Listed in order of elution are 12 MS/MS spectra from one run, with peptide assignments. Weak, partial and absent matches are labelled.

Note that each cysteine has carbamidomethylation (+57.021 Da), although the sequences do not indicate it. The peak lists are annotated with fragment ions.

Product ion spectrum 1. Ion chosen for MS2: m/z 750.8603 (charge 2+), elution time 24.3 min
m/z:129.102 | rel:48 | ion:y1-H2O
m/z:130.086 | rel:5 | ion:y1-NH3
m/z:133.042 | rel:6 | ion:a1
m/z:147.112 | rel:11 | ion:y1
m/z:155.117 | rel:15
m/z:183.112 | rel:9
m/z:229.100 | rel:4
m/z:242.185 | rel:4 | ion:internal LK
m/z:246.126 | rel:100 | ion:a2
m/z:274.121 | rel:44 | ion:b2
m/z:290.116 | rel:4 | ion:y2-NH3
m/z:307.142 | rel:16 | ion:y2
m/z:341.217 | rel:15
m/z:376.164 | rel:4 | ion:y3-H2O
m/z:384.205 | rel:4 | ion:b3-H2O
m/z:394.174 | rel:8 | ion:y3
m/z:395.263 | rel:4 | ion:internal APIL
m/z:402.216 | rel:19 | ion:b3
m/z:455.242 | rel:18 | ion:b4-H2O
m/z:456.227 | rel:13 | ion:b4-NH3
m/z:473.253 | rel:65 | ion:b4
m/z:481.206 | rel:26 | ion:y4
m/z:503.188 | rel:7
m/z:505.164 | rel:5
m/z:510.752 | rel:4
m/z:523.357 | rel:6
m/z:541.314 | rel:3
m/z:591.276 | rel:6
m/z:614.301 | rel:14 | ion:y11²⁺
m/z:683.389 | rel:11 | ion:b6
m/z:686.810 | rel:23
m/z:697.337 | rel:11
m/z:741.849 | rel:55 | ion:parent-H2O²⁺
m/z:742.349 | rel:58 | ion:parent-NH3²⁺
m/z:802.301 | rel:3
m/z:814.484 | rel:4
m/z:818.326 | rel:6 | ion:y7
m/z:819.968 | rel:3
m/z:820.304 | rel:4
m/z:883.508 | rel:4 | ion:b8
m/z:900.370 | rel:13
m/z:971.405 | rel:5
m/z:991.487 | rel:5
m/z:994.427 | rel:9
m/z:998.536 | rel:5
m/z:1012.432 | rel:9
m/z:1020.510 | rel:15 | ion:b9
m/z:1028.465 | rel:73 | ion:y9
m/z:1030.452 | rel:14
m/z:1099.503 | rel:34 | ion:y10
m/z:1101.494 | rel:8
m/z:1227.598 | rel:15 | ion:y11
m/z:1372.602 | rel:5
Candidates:
1. CLKAPILSDSSCK + a sodium ion in place of a proton (+21.982 Da) (site open), 0.90

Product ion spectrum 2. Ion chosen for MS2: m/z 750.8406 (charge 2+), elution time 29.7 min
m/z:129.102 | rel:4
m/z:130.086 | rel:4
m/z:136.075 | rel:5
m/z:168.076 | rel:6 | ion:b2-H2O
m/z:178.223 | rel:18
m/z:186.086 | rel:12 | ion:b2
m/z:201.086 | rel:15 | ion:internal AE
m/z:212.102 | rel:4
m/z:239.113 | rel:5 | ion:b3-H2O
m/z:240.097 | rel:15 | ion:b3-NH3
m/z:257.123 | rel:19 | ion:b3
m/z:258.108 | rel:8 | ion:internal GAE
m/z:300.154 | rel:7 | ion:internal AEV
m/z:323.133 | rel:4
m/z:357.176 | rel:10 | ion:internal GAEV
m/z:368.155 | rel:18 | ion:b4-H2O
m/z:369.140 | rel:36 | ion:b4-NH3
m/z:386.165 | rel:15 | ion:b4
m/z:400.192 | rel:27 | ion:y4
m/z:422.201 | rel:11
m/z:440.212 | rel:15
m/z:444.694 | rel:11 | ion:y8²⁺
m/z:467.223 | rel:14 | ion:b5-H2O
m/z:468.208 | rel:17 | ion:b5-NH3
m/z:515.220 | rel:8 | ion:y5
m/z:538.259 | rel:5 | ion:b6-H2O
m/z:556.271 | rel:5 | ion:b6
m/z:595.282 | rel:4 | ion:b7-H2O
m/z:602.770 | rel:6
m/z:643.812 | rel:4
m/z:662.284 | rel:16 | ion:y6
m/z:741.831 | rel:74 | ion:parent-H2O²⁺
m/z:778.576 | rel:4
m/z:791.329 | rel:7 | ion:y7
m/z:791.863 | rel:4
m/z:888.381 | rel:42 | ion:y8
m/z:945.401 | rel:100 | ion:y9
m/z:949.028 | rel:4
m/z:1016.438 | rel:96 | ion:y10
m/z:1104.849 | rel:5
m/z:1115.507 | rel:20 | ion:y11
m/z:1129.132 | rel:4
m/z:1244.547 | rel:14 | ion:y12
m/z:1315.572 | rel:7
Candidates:
1. QGAEVAGPEFDAN(-nh3)GR, 0.70

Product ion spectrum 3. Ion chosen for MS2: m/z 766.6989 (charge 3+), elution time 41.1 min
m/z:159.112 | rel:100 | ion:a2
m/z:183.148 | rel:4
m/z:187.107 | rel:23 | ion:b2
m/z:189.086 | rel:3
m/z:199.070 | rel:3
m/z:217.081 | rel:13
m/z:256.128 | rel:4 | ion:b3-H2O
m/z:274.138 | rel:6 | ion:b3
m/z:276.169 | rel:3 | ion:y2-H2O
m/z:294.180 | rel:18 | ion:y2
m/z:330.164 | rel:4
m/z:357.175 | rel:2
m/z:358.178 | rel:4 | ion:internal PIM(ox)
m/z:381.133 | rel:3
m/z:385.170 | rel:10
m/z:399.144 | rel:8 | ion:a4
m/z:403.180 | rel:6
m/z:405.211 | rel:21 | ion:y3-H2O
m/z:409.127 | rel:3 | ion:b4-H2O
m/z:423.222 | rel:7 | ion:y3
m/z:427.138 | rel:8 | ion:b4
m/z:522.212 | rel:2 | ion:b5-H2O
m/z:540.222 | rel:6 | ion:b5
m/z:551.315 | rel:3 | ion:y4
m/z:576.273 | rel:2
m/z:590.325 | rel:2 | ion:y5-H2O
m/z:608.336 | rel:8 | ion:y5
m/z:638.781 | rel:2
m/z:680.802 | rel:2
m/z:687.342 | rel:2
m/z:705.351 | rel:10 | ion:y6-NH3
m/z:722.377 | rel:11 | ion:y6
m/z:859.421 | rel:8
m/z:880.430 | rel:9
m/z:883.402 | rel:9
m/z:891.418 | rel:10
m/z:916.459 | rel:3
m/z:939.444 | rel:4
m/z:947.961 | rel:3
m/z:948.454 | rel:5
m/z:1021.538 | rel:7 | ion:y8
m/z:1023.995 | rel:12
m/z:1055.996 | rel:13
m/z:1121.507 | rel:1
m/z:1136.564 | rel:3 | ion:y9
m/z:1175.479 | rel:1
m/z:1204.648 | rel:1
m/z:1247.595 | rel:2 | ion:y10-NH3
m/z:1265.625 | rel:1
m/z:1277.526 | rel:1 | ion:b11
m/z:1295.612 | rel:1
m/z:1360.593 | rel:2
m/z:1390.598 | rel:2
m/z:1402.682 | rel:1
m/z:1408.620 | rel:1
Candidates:
1. SVSELPIM(ox)HQDWLNGKEFK with an aluminium ion in place of three protons (+23.958 Da) (unlocalised), 0.85

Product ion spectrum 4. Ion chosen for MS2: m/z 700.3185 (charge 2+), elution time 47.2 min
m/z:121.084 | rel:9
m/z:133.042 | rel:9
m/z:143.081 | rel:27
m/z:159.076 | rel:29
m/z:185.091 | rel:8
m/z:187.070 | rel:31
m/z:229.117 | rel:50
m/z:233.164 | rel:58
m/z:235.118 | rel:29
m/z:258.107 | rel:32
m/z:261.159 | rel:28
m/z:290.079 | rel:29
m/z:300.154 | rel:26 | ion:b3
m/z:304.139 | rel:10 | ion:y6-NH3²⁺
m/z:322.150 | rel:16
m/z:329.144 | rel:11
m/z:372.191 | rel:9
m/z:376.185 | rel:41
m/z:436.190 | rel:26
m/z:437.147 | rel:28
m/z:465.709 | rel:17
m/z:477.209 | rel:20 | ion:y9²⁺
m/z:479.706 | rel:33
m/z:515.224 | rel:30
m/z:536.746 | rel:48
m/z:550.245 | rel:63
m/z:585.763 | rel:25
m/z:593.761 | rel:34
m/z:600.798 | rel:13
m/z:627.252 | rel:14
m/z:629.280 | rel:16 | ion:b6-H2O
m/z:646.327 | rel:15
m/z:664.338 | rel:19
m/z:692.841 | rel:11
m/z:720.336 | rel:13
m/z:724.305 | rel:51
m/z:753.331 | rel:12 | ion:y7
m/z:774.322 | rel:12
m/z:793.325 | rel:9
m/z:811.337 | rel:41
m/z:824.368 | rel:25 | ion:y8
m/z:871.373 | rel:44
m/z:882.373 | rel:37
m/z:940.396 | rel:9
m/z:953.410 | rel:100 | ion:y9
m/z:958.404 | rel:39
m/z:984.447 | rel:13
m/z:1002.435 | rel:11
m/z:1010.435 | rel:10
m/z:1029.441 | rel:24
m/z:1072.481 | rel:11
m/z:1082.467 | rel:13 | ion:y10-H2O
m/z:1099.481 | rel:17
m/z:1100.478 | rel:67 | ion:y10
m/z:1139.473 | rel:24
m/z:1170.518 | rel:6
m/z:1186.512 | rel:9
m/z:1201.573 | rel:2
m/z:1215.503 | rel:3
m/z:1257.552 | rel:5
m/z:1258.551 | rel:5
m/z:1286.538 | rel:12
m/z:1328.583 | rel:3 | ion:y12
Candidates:
1. AEVFEAEFGD(me)GSK, 0.25
2. AEVFEAE(me)FGDGSK, 0.15
Too few site-determining ions to place the modification firmly.

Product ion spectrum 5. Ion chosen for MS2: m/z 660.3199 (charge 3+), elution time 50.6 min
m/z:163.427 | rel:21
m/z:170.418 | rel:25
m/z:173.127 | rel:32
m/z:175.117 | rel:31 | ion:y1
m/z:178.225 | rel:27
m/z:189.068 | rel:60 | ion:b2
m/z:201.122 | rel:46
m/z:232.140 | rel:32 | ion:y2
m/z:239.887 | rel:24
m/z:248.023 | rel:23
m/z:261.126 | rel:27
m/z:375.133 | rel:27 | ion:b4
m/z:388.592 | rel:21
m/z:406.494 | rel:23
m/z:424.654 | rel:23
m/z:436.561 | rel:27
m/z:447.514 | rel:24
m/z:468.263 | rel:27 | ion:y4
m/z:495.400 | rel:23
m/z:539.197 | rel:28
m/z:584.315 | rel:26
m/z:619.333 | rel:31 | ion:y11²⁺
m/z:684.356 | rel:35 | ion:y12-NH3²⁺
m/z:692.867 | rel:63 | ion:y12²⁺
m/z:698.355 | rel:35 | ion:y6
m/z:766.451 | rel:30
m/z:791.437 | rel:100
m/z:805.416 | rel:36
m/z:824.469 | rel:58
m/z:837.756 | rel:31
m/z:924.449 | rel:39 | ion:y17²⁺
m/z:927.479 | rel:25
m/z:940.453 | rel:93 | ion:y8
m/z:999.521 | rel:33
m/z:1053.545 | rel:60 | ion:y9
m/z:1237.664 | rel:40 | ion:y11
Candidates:
1. MGADGYFALINQTEHVGR, 0.99

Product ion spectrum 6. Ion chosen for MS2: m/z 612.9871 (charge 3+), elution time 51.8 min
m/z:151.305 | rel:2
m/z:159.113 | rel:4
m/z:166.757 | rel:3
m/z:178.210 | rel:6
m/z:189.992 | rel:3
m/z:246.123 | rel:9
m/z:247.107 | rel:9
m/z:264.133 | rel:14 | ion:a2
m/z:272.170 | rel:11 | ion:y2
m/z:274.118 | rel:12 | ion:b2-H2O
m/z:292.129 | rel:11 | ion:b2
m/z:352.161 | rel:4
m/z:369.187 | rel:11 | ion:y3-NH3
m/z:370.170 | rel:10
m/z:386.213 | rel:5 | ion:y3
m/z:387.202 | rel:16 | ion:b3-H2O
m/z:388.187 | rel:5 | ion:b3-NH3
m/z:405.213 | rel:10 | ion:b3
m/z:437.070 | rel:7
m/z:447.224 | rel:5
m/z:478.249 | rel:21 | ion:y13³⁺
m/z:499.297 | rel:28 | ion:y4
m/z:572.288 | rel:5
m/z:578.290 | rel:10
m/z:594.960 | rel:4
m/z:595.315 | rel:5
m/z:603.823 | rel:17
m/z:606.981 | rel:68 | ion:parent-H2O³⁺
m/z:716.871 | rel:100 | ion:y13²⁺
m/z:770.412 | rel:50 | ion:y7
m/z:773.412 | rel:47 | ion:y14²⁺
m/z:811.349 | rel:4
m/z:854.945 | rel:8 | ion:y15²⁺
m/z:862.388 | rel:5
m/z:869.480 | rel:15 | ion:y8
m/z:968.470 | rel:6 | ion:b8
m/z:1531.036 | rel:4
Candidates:
1. QYLPETTIVGVDINPR + a sodium ion in place of a proton (+21.982 Da) (site open), 0.90

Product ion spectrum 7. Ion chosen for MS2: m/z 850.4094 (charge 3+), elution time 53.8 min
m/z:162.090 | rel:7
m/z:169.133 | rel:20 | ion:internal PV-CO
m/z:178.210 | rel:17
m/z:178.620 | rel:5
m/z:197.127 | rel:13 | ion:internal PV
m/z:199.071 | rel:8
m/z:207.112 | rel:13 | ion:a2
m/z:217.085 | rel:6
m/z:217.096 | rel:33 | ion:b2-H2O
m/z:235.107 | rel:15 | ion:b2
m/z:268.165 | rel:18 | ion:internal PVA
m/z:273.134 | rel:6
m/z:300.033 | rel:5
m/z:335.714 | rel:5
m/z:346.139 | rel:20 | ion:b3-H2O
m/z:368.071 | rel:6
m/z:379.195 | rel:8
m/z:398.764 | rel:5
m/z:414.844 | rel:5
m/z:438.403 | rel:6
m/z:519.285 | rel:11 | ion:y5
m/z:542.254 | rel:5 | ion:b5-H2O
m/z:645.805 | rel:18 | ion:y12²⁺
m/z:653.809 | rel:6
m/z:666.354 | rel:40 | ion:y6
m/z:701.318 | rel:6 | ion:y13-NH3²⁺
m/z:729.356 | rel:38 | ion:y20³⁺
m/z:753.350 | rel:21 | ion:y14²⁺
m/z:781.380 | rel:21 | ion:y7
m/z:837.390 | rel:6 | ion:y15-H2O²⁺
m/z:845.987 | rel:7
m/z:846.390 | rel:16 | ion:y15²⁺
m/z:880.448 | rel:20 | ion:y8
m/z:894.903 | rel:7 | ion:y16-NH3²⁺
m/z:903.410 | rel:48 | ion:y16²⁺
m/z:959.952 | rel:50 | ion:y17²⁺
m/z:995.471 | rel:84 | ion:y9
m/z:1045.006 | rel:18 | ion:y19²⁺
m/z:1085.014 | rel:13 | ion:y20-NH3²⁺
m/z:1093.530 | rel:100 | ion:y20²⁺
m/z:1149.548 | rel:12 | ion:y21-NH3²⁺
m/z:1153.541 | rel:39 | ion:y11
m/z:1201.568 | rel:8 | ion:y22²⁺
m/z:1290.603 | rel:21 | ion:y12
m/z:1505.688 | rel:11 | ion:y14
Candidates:
1. FSEPVALNWSQHGTDVDFGSLSR, 0.99

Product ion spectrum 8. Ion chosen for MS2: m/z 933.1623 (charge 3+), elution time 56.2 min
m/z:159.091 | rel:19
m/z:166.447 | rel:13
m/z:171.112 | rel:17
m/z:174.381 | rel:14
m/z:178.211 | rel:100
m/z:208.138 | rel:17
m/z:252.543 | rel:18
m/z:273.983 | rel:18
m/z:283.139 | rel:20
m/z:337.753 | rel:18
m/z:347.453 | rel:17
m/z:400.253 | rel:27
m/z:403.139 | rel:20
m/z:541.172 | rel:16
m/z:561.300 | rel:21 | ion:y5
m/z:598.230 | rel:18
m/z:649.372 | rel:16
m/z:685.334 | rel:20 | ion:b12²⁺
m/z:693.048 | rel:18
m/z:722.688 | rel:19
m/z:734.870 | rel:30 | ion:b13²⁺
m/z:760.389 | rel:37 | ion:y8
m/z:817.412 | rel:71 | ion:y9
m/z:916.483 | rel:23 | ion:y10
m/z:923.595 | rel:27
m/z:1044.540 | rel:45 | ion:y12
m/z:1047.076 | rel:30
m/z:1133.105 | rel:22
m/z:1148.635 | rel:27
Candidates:
1. ETVEGQVNRNEIVVIAGAVGGAAAESVR picked at isotope +2, 0.90

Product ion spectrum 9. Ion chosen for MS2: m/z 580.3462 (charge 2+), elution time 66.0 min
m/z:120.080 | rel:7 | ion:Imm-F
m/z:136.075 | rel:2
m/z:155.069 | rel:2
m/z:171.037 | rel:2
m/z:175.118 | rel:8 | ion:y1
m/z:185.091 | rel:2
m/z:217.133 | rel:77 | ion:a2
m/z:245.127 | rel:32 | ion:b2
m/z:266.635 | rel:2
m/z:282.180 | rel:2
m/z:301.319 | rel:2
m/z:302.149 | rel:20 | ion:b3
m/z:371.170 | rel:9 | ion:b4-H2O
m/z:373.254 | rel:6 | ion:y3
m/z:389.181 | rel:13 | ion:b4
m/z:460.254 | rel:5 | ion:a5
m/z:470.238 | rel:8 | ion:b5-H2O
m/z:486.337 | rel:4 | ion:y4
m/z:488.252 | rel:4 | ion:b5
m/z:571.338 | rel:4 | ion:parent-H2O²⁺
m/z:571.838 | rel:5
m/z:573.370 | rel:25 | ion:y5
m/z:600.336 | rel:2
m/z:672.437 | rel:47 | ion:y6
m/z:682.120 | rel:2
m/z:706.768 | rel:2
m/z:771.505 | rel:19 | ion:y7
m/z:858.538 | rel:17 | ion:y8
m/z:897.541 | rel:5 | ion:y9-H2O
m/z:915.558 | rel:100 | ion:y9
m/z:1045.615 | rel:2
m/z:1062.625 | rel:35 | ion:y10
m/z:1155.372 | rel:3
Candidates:
1. PFGSVVSLVVR, 0.99

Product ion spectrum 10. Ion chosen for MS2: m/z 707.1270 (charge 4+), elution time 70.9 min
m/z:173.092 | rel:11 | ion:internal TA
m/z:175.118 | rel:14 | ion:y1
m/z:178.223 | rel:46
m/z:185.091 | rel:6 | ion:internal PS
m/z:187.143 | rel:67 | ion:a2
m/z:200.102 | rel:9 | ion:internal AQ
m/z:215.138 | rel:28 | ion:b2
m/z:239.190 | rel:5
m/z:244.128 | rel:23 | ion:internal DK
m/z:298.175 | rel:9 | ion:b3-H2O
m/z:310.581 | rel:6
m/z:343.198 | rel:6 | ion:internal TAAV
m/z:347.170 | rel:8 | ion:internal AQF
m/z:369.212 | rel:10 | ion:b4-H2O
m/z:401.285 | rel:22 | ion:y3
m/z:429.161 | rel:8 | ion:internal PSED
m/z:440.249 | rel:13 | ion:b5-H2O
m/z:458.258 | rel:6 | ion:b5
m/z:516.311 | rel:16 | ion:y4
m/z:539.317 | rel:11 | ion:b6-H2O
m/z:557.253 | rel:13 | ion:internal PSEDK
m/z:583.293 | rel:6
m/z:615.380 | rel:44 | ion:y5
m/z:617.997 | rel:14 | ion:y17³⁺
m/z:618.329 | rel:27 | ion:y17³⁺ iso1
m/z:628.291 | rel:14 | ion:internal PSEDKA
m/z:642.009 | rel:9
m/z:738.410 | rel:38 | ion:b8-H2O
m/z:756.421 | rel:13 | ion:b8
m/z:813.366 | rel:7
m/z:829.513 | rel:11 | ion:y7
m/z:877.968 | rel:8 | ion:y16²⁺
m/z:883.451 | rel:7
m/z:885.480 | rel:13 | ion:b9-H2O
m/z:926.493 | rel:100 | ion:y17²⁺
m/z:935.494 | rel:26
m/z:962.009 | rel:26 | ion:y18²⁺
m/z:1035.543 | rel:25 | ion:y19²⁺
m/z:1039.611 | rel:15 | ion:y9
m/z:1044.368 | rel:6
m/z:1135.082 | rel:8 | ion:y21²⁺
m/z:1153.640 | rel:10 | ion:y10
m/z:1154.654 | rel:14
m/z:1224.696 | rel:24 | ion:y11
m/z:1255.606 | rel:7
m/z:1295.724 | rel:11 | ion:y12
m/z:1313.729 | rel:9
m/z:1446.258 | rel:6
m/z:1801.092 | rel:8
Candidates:
1. TLTAAVAQFAPSEDKAANLD(-h2o)TIVDLLR, 0.85

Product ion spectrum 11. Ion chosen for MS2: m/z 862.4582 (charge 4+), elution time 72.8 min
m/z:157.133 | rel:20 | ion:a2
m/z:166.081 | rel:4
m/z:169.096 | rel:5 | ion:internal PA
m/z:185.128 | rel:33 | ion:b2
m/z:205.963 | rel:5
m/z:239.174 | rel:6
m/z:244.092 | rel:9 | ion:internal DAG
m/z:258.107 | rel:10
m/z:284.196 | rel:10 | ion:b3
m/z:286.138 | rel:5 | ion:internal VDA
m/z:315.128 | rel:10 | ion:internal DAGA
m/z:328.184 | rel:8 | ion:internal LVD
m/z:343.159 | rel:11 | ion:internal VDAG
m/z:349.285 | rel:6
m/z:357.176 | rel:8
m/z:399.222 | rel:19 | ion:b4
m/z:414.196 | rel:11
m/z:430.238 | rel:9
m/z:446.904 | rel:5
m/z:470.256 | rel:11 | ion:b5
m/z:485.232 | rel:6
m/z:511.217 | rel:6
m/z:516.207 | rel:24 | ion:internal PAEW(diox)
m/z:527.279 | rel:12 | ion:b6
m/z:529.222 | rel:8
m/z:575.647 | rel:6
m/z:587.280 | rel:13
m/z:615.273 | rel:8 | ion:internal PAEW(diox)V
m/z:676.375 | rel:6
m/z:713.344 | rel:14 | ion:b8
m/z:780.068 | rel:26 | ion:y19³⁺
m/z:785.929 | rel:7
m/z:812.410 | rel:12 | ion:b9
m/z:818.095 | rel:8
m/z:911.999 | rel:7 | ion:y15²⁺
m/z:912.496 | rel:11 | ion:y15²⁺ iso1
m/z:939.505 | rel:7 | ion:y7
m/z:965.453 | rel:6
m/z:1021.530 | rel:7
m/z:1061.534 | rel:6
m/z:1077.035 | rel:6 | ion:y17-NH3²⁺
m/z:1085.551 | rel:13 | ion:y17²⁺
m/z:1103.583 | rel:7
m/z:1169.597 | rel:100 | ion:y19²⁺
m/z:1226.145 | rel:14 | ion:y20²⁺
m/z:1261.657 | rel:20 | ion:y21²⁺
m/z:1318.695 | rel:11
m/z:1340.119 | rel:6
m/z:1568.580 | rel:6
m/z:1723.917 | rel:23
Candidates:
1. ALVDAGADVIALPAEW(diox)VPGPLKEYHWNTLLR, 0.40

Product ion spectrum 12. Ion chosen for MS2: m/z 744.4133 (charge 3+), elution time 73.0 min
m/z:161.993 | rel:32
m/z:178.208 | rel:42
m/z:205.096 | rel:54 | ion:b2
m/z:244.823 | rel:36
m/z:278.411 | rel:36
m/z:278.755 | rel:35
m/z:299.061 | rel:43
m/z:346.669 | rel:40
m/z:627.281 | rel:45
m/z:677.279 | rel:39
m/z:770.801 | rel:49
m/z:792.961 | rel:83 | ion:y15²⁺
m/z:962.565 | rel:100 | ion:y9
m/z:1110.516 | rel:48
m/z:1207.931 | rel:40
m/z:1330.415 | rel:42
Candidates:
1. FGAGAGNAPVEALIGVFDKIGVK picked at isotope +1, 0.60

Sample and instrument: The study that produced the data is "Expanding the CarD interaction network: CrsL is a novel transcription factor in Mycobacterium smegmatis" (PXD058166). Sample origin: Mycolicibacterium smegmatis. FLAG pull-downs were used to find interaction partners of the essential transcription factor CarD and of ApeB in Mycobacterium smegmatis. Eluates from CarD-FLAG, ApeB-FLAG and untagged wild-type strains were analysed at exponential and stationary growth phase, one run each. Anti-FLAG M2 resin immunoprecipitation from lysates, elution with 3x FLAG peptide, tryptic digestion; nanoLC on Acclaim PepMap100 50 cm column coupled to Orbitrap Fusion Lumos, label-free. Sample details: material: cells; genotype: ApeB-FLAG; treatment: anhydrotetracycline induction; dose: 10 ng/mL anhydrotetracycline; time: stationary phase (24 h); medium: Middlebrook 7H9 with 0.2% glycerol and 0.05% Tween 80; extract: anti-FLAG immunoprecipitation eluate. enzyme=trypsin. Acquisition: HCD on Orbitrap Fusion Lumos.